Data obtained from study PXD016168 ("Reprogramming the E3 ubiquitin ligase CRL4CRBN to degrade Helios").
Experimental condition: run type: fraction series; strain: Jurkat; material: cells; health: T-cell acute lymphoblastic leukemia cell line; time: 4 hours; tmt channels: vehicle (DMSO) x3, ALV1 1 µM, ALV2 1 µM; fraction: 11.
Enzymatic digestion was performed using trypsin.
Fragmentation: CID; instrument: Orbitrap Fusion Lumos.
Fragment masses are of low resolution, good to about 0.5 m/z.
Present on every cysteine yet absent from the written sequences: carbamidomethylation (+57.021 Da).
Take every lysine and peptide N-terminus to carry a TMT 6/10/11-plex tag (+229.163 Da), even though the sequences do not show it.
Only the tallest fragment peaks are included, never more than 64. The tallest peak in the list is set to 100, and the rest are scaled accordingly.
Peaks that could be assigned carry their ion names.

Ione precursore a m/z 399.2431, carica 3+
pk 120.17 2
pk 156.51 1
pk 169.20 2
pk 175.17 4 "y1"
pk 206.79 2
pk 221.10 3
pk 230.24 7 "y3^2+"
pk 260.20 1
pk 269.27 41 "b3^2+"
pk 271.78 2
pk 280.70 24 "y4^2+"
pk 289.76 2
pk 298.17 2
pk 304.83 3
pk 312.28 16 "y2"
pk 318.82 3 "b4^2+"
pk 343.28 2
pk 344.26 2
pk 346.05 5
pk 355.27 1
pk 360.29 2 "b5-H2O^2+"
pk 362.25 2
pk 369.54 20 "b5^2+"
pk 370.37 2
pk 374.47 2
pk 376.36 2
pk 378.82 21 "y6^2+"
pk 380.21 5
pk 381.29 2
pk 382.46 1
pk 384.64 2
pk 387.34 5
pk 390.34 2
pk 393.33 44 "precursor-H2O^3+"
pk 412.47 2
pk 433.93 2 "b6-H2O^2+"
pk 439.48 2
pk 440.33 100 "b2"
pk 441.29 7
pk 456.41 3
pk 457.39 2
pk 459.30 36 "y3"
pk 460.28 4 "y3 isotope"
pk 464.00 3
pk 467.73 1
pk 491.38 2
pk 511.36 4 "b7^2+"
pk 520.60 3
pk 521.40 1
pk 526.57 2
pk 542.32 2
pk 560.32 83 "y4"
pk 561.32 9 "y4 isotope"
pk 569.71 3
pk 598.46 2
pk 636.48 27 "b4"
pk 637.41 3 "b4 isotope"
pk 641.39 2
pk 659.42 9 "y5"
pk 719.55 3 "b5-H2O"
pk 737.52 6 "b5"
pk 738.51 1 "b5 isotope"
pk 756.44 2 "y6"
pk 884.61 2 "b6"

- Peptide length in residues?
  The peptide has 8 residues.

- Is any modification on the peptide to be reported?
  No, nothing to report.

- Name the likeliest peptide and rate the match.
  {"PLPVTFHR": "99%"}